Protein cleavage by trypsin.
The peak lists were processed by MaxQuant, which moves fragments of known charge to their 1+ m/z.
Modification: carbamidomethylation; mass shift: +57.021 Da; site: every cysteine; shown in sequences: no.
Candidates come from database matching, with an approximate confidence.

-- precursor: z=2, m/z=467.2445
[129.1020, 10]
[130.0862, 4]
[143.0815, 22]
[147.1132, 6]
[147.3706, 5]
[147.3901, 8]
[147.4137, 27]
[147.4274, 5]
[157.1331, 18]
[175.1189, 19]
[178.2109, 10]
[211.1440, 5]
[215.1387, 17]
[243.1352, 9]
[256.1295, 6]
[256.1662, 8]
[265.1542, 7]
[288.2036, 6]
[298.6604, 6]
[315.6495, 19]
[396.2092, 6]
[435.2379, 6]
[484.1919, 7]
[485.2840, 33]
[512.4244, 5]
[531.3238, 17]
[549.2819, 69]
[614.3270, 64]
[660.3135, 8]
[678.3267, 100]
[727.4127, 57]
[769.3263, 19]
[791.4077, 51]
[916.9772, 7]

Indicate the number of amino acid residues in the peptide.
The peptide has 8 residues.

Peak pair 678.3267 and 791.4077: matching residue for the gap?
Delta = 113.0810; match: leucine or isoleucine (L/I) (residue mass 113.0841).

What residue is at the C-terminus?
Residue: arginine (R).

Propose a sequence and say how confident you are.
AALENM(+15.99)LR (99%)

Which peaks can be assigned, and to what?
b2 (143.08); y1 (175.12); internal LE-CO (215.14); internal LE (243.14); b3 (256.17); y2 (288.20); y6^2 (396.21); y3 (435.24); y4-CH4SO (485.28); y4 (549.28); y5-CH4SO (614.33); y5-H2O (660.31); y5 (678.33); y6-CH4SO (727.41); y6 (791.41)

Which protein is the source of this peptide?
Inositol-3-phosphate synthase (LOC113499177, A0A7E5W4A1, Trichoplusia ni), residues 484 to 491.